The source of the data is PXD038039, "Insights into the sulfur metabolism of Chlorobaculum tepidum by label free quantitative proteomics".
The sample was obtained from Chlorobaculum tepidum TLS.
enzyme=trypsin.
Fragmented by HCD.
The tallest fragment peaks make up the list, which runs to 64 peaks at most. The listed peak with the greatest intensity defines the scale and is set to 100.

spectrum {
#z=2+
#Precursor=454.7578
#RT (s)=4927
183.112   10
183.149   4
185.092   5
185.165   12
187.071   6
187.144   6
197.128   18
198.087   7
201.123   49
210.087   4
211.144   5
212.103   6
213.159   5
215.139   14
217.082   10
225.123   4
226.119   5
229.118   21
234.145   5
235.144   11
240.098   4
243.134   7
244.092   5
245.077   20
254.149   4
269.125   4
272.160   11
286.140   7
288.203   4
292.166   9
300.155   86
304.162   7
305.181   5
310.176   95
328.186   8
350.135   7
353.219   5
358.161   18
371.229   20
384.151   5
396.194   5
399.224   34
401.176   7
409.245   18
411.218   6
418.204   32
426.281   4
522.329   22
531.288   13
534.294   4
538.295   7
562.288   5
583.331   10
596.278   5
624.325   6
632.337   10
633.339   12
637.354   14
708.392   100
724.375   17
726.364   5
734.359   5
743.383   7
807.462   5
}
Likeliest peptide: TVADLVYK - 99%
Modified residues: none | Formula: C42H69N9O13 | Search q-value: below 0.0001 | Source protein: Hydrogenase/sulfur reductase, gamma subunit (hydG-2, Q8KD07) | Location: 150-157 | Neutral mass: 907.501 Da
What each peak is: y6 = 708.392, y2 = 310.176, int(ADL) = 300.155, b2 = 201.123, int(VADL) = 399.224, y4 = 522.329, y3 = 409.245, y5 = 637.354, b3 = 272.160, b2-H2O = 183.112, y2-H2O = 292.166, int(DLV) = 328.186, int(VAD) = 286.140, y7 = 807.462, b3-H2O = 254.149